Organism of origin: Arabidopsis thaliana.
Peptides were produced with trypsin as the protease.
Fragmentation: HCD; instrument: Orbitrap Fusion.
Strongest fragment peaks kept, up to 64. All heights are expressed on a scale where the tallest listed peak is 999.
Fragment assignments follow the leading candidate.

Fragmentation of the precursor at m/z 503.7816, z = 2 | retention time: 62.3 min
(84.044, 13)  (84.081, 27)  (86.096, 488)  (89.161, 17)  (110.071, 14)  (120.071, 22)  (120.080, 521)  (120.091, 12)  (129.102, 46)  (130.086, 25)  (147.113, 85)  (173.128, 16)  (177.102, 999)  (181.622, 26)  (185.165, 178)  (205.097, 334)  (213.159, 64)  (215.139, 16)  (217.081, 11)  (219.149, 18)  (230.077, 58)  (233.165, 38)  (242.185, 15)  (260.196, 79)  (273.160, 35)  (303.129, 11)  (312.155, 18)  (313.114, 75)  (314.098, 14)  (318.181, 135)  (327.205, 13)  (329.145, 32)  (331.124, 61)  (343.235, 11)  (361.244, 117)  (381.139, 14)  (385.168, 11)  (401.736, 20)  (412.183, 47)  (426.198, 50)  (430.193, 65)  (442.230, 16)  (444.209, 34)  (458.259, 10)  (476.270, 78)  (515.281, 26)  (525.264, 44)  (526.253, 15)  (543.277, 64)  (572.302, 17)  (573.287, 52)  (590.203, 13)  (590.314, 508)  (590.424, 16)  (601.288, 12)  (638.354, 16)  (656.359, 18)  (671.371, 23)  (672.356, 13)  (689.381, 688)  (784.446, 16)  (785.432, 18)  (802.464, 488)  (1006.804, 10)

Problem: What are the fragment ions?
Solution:
- 84.081: imm(K-NH3)
- 86.096: imm(L/I)
- 120.080: imm(F)
- 129.102: y1-H2O
- 130.086: y1-NH3
- 147.113: y1
- 177.102: a2
- 185.165: LV-CO internal
- 205.097: b2
- 213.159: LV internal
- 215.139: TL internal
- 217.081: DT internal
- 230.077: ND internal
- 242.185: y2-H2O
- 260.196: y2
- 313.114: NDT-H2O internal
- 318.181: b3
- 327.205: LVN internal
- 329.145: VND internal
- 331.124: NDT internal
- 343.235: y3-H2O
- 361.244: y3
- 401.736: y7++
- 430.193: VNDT internal
- 442.230: LVND internal
- 444.209: NDTL internal
- 458.259: y4-H2O
- 476.270: y4
- 572.302: y5-H2O
- 573.287: y5-NH3
- 590.314: y5
- 671.371: y6-H2O
- 672.356: y6-NH3
- 689.381: y6
- 785.432: y7-NH3
- 802.464: y7

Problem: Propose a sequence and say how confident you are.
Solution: GFLVNDTLK
Chance of being right: 0.99

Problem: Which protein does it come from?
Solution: MATH domain-containing protein (At1g58270, A0A654EPE4), residues 360 to 368 (other genes whose proteins hold it: 1).

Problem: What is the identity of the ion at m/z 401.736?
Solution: The ion y7++ accounts for m/z 401.736: the last 7 residues (LVNDTLK), charge 2+.

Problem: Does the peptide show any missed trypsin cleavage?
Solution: Zero missed sites.